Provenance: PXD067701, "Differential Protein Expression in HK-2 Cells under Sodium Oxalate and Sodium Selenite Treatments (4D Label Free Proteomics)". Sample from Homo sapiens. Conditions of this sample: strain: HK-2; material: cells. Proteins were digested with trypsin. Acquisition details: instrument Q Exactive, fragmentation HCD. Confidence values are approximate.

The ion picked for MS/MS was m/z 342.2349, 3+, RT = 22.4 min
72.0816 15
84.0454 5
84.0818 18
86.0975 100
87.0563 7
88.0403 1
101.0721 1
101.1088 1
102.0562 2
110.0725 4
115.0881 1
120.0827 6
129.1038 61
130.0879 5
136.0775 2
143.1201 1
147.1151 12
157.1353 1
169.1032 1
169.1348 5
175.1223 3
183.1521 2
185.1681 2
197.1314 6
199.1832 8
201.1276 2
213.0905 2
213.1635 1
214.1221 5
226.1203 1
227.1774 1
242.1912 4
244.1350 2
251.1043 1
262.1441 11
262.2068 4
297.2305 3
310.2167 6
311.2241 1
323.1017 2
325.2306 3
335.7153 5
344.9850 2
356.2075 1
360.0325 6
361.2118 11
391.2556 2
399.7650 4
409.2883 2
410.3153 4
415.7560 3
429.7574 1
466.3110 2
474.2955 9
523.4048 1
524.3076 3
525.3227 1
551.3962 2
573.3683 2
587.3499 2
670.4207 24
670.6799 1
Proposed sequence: IIKPVIVDK (prob. 0.99)
Formula: C49H89N11O12; Calculated mass: 1023.6692 Da; Precursor error: +13.3 ppm; Bonds covered: 7 of 8; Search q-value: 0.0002; Measured neutral mass: 1023.683 Da
Matched peaks: y1+ (147.1151), y2+ (262.1441), y3+ (361.2118), y4+ (474.2955), y5+ (573.3683), y6+ (670.4207), y6++ (335.7153), y7++ (399.7650), b2+ (227.1774), b5+ (551.3962), y1-H2O+ (129.1038), y1-NH3+ (130.0879), y2-H2O+ (244.1350), y7-NH3++ (391.2556), b3-H2O++ (169.1348), a2+ (199.1832), a5+ (523.4048), internal VI-CO (185.1681), internal PV (197.1314), internal VI (213.1635), internal IK (242.1912), internal PVI (310.2167), internal PVIV (409.2883), V immonium (72.0816), K-NH3 immonium (84.0818), L/I immonium (86.0975), D immonium (88.0403), K immonium (101.1088)